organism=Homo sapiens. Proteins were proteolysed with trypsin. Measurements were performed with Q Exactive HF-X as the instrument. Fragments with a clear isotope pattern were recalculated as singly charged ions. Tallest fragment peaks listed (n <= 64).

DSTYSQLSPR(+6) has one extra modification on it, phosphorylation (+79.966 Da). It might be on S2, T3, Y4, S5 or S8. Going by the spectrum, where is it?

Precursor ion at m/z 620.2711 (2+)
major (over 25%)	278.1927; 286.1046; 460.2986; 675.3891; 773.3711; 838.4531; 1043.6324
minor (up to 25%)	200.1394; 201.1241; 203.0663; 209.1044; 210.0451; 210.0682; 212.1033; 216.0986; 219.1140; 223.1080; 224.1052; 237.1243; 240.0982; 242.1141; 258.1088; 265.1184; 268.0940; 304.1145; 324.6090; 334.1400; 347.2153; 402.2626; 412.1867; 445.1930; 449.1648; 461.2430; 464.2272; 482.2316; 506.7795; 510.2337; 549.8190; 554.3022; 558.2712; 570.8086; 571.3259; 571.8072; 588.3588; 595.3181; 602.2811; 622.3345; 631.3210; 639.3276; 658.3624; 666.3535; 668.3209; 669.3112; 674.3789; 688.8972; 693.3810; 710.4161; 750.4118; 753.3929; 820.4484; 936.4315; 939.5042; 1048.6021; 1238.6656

The peptide is DSTYSQLS(ph)PR(+6); the site is S8. Fits S8, not S5: y3 at 445.1930 and y4 at 558.2712. The signal assigned to y3 at 445.1930, y4 at 558.2712 and y6 at 773.3711 is compatible with S8 and not with Y4. Localization to S8 is in line with y3 at 445.1930, y6 at 773.3711 and y7 at 936.4315; localization to T3 is not.

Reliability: very high, 99%
Peak annotations: 278.1927 y2; 445.1930 y3; 558.2712 y4; 773.3711 y6; 936.4315 y7; 203.0663 b2; 304.1145 b3; 347.2153 y3-98; 460.2986 y4-98; 588.3588 y5-98; 668.3209 y5-18; 669.3112 y5-17; 675.3891 y6-98; 838.4531 y7-98; 939.5042 y8-98; 510.2337 y8-18^2; 286.1046 b3-18; 449.1648 b4-18; 216.0986 internal SQ; 237.1243 internal TY-28; 265.1184 internal TY